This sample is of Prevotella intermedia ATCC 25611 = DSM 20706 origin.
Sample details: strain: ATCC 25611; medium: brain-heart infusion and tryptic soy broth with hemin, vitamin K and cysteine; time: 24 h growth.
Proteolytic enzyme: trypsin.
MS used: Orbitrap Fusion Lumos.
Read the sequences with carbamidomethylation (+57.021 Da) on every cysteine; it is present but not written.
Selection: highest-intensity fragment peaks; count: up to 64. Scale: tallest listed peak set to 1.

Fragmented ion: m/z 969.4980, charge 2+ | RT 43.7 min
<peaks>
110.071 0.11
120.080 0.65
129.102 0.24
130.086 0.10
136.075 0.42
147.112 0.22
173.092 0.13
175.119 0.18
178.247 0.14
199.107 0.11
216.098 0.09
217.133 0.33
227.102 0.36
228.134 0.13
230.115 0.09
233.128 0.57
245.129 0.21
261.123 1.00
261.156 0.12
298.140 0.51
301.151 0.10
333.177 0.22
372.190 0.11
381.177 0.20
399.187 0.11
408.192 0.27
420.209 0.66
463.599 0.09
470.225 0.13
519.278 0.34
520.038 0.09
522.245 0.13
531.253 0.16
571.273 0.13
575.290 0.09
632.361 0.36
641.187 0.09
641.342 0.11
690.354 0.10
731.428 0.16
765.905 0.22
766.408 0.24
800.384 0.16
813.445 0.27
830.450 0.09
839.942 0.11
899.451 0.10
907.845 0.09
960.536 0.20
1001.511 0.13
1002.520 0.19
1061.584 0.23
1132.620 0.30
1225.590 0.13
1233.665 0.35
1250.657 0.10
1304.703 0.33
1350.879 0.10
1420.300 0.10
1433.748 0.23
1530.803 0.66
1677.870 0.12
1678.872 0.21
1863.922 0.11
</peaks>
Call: YPFPEATATTQVLVSGEK (confidence 99%)
PTMs: none | Chemical formula: C88H136N20O29 | Precursor mass error: +1.7 ppm | Share of listed intensity explained: 75% | Bonds covered: 14 of 17 | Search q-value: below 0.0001 | Neutral mass: 1936.981 Da | Order not fixed by the main ion series: Y1-P2, T10-Q11, G16-E17
What each peak is:
ion	m/z
y1	147.112
y3	333.177
y4	420.209
y5	519.278
y6	632.361
y7	731.428
y9	960.536
y10	1061.584
y11	1132.620
y12	1233.665
y13	1304.703
y14	1433.748
y15	1530.803
y15^2	765.905
y16	1677.870
b2	261.123
b3	408.192
y1-H2O	129.102
y1-NH3	130.086
a2	233.128
internal-AT	173.092
internal-PE-CO	199.107
internal-PF-CO	217.133
internal-PE	227.102
internal-QV	228.134
internal-TQ	230.115
internal-PF	245.129
internal-PEA	298.140
internal-PEAT	399.187
internal-PEATA	470.225
internal-PEATAT	571.273
Imm-F	120.080
Imm-Y	136.075
y15^2 iso1	766.408
y16 iso1	1678.872